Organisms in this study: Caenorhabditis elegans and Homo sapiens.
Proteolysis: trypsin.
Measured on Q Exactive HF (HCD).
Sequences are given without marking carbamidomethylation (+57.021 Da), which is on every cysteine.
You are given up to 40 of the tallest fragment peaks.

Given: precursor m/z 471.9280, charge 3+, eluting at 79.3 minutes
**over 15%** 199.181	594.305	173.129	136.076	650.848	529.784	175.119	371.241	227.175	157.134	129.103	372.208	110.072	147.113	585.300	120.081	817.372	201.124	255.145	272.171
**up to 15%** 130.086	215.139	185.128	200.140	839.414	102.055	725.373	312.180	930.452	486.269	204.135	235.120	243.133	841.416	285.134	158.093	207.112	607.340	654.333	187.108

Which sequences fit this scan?
* LLESLDRTDVPR	0.99

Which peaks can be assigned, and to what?
* 102.055 = imm(E)
* 158.093 = y1-17
* 173.129 = int. SL-28
* 175.119 = y1
* 199.181 = a2
* 201.124 = int. SL
* 215.139 = int. LE-28
* 227.175 = b2
* 243.133 = int. LE
* 255.145 = y2-17
* 272.171 = y2
* 371.241 = y3
* 372.208 = y6^2+
* 486.269 = y4
* 529.784 = y9^2+
* 585.300 = y10-18^2+
* 594.305 = y10^2+
* 650.848 = y11^2+
* 841.416 = y7-17